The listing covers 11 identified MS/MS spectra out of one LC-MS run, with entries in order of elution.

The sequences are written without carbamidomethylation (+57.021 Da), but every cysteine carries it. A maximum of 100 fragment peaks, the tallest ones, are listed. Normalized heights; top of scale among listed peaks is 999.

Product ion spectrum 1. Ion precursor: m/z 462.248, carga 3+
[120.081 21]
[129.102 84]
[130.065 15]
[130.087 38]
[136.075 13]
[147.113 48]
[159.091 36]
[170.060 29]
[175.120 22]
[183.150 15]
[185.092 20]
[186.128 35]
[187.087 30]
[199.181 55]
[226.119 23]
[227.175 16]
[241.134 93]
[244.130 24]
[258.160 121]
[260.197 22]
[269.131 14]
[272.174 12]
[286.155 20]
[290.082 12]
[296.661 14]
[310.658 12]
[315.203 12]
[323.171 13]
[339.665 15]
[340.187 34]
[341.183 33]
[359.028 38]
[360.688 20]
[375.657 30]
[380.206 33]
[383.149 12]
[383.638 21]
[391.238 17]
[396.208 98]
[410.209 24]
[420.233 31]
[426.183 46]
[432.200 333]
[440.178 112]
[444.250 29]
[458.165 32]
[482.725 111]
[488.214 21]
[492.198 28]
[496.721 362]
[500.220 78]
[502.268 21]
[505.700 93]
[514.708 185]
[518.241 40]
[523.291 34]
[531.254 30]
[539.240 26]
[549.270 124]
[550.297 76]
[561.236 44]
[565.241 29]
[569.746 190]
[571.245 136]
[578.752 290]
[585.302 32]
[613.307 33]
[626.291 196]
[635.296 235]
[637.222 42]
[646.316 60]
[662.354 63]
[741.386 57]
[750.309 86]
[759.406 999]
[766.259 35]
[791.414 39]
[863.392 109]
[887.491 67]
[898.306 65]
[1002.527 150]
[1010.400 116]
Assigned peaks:
  147.113 y1
  260.197 y2
  549.270 y4
  662.354 y5
  759.406 y6
  380.206 y6++
  444.250 y7++
  1002.527 y8
  550.297 y9++
  286.155 b2
  129.102 y1-H2O
  130.087 y1-NH3
  531.254 y4-H2O
  323.171 y5-NH3++
  258.160 a2
  340.187 internal PLE
  341.183 internal PDK
  500.220 internal PLEC
  159.091 imm. W
ID: WVPDKPLECLK (prob. 0.99)
Mods: only the fixed ones | Theoretical neutral mass: 1383.7221 Da | Share of listed intensity explained: 33% | Protein match: sulfate adenylyltransferase (PPAR00522_LOCUS951, A0A7S0UMV0) | Neutral mass: 1383.722 Da

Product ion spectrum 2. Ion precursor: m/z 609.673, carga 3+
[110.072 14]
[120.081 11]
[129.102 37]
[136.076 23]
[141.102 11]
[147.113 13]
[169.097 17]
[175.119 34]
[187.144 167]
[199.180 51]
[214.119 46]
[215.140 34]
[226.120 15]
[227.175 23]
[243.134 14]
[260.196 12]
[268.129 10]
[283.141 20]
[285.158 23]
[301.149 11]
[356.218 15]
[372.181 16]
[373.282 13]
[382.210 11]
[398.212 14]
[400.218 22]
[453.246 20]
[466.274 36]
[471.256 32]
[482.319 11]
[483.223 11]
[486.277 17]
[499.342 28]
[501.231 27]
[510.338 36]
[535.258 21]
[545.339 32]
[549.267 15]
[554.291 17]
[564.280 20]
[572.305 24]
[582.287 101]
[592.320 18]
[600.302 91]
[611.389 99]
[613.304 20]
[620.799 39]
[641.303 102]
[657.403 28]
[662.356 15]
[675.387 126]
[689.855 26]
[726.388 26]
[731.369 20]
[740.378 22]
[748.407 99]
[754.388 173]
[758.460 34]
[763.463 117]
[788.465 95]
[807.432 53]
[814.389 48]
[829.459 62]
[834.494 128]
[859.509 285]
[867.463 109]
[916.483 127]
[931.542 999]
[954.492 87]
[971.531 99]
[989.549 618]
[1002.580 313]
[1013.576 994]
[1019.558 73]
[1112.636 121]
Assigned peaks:
  147.113 y1
  260.196 y2
  373.282 y3
  187.144 y3++
  510.338 y4
  657.403 y5
  758.460 y6
  1013.576 y9
  1112.636 y10
  215.140 b2
  129.102 y1-H2O
  301.149 internal GDK
  400.218 internal GDKV
  641.303 internal PSATFH
  110.072 imm. H
  120.081 imm. F
ID: TIEAGDKVPSATFHILK (prob. 0.99)
Mods: none | Theoretical neutral mass: 1825.9938 Da | Share of listed intensity explained: 26% | Protein match: Glutaredoxin-dependent peroxiredoxin (PPAR00522_LOCUS7270, A0A7S0YDU1) | Neutral mass: 1825.997 Da

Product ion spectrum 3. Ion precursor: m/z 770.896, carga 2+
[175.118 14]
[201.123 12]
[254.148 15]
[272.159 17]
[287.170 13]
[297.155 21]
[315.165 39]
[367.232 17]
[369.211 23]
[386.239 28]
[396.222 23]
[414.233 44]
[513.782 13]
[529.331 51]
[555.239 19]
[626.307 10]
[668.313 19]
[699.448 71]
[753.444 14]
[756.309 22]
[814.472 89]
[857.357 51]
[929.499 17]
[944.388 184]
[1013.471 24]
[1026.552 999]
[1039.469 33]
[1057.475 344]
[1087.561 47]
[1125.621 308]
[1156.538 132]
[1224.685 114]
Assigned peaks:
  175.118 y1
  756.309 y6
  857.357 y7
  944.388 y8
  1057.475 y9
  1156.538 y10
  272.159 b3
  1039.469 y9-H2O
  626.307 y11-H2O++
  254.148 b3-H2O
  367.232 b4-H2O
ID: LASLVISTSSYEDR (prob. 0.99)
Mods: none | Theoretical neutral mass: 1539.7781 Da | Share of listed intensity explained: 30% | Protein match: Stalled ribosome sensor GCN1-like N-terminal domain-containing protein (PPAR00522_LOCUS9794, A0A7S0YD09) | Neutral mass: 1539.777 Da

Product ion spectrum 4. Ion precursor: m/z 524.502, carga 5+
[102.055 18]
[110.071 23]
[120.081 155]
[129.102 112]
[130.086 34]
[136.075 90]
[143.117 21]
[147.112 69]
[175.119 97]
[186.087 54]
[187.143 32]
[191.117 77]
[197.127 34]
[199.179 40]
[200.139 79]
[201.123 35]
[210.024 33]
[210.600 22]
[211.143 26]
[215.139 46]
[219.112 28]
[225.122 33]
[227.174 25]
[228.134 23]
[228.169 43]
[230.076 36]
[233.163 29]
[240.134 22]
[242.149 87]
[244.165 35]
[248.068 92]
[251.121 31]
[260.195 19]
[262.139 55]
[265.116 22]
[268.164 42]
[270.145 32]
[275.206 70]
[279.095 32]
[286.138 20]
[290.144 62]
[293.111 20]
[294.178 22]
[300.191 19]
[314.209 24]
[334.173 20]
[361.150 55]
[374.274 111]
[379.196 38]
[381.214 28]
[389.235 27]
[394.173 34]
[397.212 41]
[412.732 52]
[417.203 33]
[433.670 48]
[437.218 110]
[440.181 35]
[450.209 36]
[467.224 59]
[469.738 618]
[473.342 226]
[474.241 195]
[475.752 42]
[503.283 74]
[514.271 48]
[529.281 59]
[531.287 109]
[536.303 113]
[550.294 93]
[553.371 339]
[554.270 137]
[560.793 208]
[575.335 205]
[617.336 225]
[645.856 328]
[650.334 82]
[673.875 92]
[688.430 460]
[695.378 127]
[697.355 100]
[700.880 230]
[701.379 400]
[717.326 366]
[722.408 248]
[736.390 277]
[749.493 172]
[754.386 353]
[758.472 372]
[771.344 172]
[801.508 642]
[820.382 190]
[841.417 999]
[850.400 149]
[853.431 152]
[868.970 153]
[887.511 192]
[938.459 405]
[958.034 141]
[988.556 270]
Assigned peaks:
  147.112 y1
  275.206 y2
  374.274 y3
  473.342 y4
  758.472 y7
  887.511 y8
  988.556 y9
  722.408 y13++
  868.970 y15++
  242.149 b2
  129.102 y1-H2O
  130.086 y1-NH3
  225.122 b2-NH3
  397.212 b4-NH3
  700.880 b12-NH3++
  102.055 imm. E
  110.071 imm. H
ID: IQATLLEIHRLENVTEDGLVVKK (prob. 0.90)
Mods: none | Theoretical neutral mass: 2617.4803 Da | Share of listed intensity explained: 18% | Neutral mass: 2617.474 Da

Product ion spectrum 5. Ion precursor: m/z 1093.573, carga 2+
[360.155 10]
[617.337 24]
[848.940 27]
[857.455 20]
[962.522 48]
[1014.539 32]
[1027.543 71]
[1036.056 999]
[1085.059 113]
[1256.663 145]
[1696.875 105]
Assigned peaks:
  617.337 y5
  1256.663 y11
  857.455 y15++
  962.522 y17++
  1036.056 y18++
  360.155 b3
  1027.543 b9
  1696.875 y15-NH3
  848.940 y15-NH3++
  1085.059 p-NH3++
ID: DFPLPFGRPLTAQESQVQR (prob. 0.90)
Mods: none | Theoretical neutral mass: 2185.1280 Da | Share of listed intensity explained: 98% | Protein match: ATP citrate synthase (PPAR00522_LOCUS18302, A0A6U0YAY1) | Neutral mass: 2185.131 Da

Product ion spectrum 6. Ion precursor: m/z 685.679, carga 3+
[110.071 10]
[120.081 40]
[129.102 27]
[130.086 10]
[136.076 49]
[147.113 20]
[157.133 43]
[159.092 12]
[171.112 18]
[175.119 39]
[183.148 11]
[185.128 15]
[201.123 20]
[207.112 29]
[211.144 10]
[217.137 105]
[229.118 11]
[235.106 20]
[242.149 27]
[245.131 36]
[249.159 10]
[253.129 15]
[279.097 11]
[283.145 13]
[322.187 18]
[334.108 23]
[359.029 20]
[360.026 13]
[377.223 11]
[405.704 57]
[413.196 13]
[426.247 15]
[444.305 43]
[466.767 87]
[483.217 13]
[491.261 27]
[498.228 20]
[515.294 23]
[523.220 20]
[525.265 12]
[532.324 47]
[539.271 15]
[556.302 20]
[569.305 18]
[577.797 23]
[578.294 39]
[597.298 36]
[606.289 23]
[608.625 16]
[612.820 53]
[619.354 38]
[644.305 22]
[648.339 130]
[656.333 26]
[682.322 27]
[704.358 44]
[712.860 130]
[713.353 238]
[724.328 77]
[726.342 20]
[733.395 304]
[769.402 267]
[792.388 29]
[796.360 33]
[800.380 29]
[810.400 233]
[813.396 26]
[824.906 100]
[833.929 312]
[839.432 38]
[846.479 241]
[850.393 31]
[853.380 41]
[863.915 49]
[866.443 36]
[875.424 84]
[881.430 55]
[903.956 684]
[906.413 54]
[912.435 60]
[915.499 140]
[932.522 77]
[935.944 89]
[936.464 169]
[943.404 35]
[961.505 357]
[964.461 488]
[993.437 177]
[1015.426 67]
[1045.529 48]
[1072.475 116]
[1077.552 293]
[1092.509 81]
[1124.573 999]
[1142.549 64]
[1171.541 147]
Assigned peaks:
  175.119 y1
  444.305 y3
  932.522 y7
  466.767 y7++
  612.820 y9++
  648.339 y10++
  712.860 y11++
  769.402 y12++
  833.929 y13++
  935.944 y15++
  185.128 b2
  242.149 b3
  915.499 y7-NH3
  903.956 y15-CH4SO++
  157.133 a2
  334.108 internal GM[+15.9949]E
  136.076 imm. Y
ID: AIGM[+15.9949]ELEAYEPYLDLRR (prob. 0.99)
Mods: oxidation on M4 | Theoretical neutral mass: 2054.0143 Da | Share of listed intensity explained: 27% | Neutral mass: 2054.015 Da

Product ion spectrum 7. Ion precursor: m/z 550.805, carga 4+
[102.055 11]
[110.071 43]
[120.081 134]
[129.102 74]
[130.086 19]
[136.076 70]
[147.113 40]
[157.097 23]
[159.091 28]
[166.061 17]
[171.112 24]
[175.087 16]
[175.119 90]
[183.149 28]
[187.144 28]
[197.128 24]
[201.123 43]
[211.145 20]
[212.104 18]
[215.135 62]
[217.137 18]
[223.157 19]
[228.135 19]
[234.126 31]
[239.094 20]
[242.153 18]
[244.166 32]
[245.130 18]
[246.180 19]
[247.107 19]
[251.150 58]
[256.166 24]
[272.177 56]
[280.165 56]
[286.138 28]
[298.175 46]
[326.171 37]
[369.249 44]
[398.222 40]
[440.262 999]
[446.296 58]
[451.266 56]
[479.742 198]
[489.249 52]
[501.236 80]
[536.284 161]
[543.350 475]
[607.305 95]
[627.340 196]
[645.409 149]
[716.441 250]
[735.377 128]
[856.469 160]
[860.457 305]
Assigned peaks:
  147.113 y1
  246.180 y2
  446.296 y4
  543.350 y5
  272.177 y5++
  479.742 b8++
  536.284 b9++
  129.102 y1-H2O
  130.086 y1-NH3
  627.340 b11-H2O++
  280.165 internal PSL-H2O
  298.175 internal PSL
  451.266 internal HLVT
  110.071 imm. H
  120.081 imm. F
ID: KFSDVFPHLVTATDVPSLVK (prob. 0.90)
Mods: none | Theoretical neutral mass: 2199.1940 Da | Share of listed intensity explained: 34% | Protein match: Probable N-acetyl-gamma-glutamyl-phosphate reductase, chloroplastic (PPAR00522_LOCUS6612, A0A7S0URU5) | Neutral mass: 2199.191 Da

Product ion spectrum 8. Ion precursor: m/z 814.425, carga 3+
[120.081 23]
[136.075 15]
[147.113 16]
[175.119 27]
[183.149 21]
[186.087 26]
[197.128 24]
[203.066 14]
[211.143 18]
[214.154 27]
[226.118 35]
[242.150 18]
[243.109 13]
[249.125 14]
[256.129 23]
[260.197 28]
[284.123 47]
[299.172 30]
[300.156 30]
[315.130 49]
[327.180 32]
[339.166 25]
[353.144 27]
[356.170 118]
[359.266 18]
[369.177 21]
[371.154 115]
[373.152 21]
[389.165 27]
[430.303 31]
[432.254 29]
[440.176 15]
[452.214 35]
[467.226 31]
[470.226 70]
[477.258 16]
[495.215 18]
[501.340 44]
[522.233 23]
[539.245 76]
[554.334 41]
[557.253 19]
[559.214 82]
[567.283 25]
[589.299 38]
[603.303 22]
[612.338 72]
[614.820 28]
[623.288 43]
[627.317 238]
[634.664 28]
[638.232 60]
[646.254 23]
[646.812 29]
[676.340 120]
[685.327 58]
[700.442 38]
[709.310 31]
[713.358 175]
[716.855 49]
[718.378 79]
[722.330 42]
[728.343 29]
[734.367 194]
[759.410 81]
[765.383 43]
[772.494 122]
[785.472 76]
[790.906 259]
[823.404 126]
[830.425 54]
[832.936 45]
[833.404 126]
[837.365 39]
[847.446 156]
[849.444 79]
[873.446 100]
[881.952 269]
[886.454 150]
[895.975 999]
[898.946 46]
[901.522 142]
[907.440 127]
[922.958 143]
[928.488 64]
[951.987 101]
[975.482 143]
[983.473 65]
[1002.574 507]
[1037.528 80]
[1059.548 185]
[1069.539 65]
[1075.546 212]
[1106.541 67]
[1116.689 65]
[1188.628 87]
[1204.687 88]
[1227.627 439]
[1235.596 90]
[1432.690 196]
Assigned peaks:
  175.119 y1
  718.378 y6
  833.404 y7
  1075.546 y9
  1188.628 y10
  1432.690 y12
  716.855 y12++
  922.958 y16++
  242.150 b2
  339.166 b3-NH3
  467.226 b4-NH3
  765.383 b7-H2O
  214.154 a2
ID: QINQLADLIDEINKDQTSLNR (prob. 0.90)
Mods: none | Theoretical neutral mass: 2440.2558 Da | Share of listed intensity explained: 13% | Protein match: Uncharacterized protein (PPAR00522_LOCUS20235, A0A7S0VQ69) | Neutral mass: 2440.253 Da

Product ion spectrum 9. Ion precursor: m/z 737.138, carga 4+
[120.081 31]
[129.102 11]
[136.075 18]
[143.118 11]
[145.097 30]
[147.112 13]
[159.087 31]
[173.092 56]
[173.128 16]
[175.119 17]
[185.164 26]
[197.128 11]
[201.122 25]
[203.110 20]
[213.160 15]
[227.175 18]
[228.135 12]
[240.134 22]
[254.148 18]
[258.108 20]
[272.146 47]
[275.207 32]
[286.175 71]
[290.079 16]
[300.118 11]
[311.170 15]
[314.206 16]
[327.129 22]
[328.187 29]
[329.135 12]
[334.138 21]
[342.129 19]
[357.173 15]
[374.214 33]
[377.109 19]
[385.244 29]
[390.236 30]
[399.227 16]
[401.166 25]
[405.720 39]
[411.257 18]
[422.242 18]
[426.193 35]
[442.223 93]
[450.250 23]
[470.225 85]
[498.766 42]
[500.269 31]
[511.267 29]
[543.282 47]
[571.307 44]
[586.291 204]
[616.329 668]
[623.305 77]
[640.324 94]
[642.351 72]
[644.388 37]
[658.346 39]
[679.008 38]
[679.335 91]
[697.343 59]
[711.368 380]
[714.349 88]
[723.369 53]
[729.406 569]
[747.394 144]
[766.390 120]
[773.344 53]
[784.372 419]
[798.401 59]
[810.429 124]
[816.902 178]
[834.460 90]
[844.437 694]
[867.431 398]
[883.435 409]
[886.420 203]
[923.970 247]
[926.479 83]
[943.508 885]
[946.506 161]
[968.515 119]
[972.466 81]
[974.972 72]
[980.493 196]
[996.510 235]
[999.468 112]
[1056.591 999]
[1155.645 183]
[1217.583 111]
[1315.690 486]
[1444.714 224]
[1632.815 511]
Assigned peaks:
  147.112 y1
  275.207 y2
  390.236 y3
  616.329 y5
  729.406 y6
  844.437 y7
  943.508 y8
  1056.591 y9
  1155.645 y10
  1315.690 y11
  658.346 y11++
  1444.714 y12
  766.390 y13++
  1632.815 y14
  816.902 y14++
  867.431 y15++
  923.970 y16++
  173.092 b2
  286.175 b3
  385.244 b4
  500.269 b5
  571.307 b6
  642.351 b7
  129.102 y1-H2O
  926.479 y8-NH3
  714.349 y12-NH3++
  711.368 b8-H2O
  810.429 b9-H2O
  968.515 b11-H2O
  145.097 a2
  173.128 internal SL-CO
  185.164 internal LV-CO
  201.122 internal SL
  213.160 internal LV
  227.175 internal LI
  258.108 internal DAA
  290.079 internal EC
  314.206 internal SLI
  328.187 internal LVD
  342.129 internal PED
  357.173 internal VDAA
  377.109 internal SEC
  470.225 internal PEDK
ID: TALVDAASVASLITTSECVIVDLPEDKK (prob. 0.99)
Mods: only the fixed ones | Theoretical neutral mass: 2944.5315 Da | Share of listed intensity explained: 67% | Protein match: Uncharacterized protein (PPAR00522_LOCUS16355, A0A7S0YJP8) | Neutral mass: 2944.523 Da

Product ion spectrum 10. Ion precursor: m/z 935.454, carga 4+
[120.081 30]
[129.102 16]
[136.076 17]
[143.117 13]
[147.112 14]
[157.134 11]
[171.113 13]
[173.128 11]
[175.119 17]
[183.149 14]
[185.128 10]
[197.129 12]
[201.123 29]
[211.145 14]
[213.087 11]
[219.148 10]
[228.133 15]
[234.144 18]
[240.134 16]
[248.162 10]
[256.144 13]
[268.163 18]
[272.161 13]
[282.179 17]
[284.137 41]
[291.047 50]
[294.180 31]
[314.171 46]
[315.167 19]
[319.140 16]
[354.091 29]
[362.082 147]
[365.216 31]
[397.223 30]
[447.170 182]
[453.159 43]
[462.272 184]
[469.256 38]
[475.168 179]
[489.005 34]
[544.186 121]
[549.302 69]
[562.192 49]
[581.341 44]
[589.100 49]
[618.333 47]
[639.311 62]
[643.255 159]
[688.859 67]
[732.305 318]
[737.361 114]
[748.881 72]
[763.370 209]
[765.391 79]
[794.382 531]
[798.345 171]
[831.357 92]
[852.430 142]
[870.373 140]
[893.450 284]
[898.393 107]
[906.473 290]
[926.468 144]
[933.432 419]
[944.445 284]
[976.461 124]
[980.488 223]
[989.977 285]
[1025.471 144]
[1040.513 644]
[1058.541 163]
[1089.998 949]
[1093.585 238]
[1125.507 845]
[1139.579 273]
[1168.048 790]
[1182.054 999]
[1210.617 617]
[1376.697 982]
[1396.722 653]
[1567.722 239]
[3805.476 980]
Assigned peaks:
  175.119 y1
  618.333 y5
  765.391 y6
  852.430 y7
  980.488 y8
  1093.585 y9
  1376.697 y11
  688.859 y11++
  798.345 b6
  933.432 b16++
  989.977 b17++
  1025.471 b18++
  1089.998 b19++
  1125.507 b20++
  1182.054 b21++
  272.161 y4-H2O++
  282.179 internal ALP
  314.171 internal LAE
  397.223 internal LPW
  120.081 imm. F
  136.076 imm. Y
ID: REEYGYPTPSLDRDDALAEALPWLQSFGIWSR (prob. 0.90)
Mods: none | Theoretical neutral mass: 3737.8114 Da | Share of listed intensity explained: 39% | Protein match: Amine oxidase domain-containing protein (PPAR00522_LOCUS11308, A0A7S0UXR5) | Neutral mass: 3737.787 Da

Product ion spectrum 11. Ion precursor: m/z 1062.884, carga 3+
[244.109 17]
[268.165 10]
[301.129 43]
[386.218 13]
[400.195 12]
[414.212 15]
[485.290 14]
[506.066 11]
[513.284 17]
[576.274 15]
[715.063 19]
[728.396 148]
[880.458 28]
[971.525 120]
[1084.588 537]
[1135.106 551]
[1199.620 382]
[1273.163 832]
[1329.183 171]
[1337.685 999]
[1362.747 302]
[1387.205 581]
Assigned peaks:
  971.525 y18++
  1084.588 y20++
  1135.106 y21++
  1199.620 y22++
  1273.163 y23++
  1337.685 y24++
  1387.205 y25++
  244.109 b2
  301.129 b3
  414.212 b4
  513.284 b5
  1329.183 y24-NH3++
  386.218 a4
ID: GWGLVEFETPELAIQAITTLNETEVGGRR (prob. 0.90)
Mods: none | Theoretical neutral mass: 3185.6357 Da | Share of listed intensity explained: 88% | Protein match: Uncharacterized protein (PPAR00522_LOCUS20452, A0A7S0VLB8) | Neutral mass: 3185.630 Da

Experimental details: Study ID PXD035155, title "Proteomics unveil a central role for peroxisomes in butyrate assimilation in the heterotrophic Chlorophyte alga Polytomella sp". The analysed material came from Polytomella sp. SAG 198.80. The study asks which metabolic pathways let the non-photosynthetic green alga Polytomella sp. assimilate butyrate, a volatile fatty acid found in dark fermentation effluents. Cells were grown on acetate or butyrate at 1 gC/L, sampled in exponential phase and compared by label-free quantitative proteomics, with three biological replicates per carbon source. Sample details: strain: SAG 198.80; material: cells; medium: HBP medium with butyrate (1 gC/L); time: exponential growth phase. Proteins were digested with trypsin. What were the spectra measured on? Q Exactive HF.